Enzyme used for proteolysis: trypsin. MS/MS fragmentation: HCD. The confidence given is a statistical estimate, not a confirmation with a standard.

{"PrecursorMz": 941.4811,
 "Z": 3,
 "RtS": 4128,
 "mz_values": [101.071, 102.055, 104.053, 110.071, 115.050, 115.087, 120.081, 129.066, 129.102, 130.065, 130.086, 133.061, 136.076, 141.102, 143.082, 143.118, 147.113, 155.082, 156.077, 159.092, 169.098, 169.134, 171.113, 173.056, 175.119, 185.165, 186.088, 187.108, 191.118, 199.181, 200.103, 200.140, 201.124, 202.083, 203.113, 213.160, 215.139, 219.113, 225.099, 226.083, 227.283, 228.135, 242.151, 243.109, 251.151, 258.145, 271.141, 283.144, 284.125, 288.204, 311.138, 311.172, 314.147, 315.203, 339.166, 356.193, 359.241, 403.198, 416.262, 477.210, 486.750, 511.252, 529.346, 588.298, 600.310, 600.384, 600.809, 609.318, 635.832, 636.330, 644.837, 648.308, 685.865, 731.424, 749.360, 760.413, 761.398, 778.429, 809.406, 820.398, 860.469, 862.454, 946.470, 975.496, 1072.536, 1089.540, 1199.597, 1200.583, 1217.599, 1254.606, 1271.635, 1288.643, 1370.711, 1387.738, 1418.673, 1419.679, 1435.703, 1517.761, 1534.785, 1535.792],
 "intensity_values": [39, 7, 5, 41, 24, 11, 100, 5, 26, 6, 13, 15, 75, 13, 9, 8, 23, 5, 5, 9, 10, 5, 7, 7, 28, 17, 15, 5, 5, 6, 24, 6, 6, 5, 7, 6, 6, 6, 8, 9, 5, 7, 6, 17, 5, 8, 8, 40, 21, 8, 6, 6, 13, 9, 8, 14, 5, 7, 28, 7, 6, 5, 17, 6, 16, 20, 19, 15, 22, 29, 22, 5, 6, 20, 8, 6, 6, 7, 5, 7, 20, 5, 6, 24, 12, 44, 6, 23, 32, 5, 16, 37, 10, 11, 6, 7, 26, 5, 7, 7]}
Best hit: QNLLTAHPDVQAVFAQNDEMALGALR, very strong
Formula: C122H196N36O39S
Calculated mass: 2821.4181 Da
Precursor mass error: +1.2 ppm
Matched intensity: 59%
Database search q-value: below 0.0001
Peak annotations:
- a1, 101.07
- immonium E, 102.06
- immonium M, 104.05
- immonium H, 110.07
- immonium F, 120.08
- internal-GA, 129.07
- internal-AV-CO, 143.12
- internal-AV, 171.11
- y1, 175.12
- internal-FA-CO, 191.12
- internal-QA, 200.10
- internal-NL-CO, 200.14
- internal-LT, 215.14
- internal-FA, 219.11
- b2-H2O, 225.10
- b2-NH3, 226.08
- internal-NL, 228.14
- internal-ALG, 242.15
- b2, 243.11
- y2, 288.20
- internal-AQN, 314.15
- b3-NH3, 339.17
- b3, 356.19
- y3, 359.24
- y4, 416.26
- b9-H2O²⁺, 486.75
- internal-PDVQA, 511.25
- y5, 529.35
- b11-H2O²⁺, 600.31
- y6, 600.38
- b11-NH3²⁺, 600.81
- b11²⁺, 609.32
- b12-H2O²⁺, 635.83
- b12-NH3²⁺, 636.33
- b12²⁺, 644.84
- b13-NH3²⁺, 685.87
- y7, 731.42
- b7-H2O, 760.41
- b7-NH3, 761.40
- b7, 778.43
- y8, 860.47
- y9, 975.50
- b10-NH3, 1072.54
- y10, 1089.54
- y11, 1217.60
- b12-NH3, 1271.64
- b13-NH3, 1370.71
- b13, 1387.74
- y13-NH3, 1418.67
- y13-NH3+i, 1419.68
- y13, 1435.70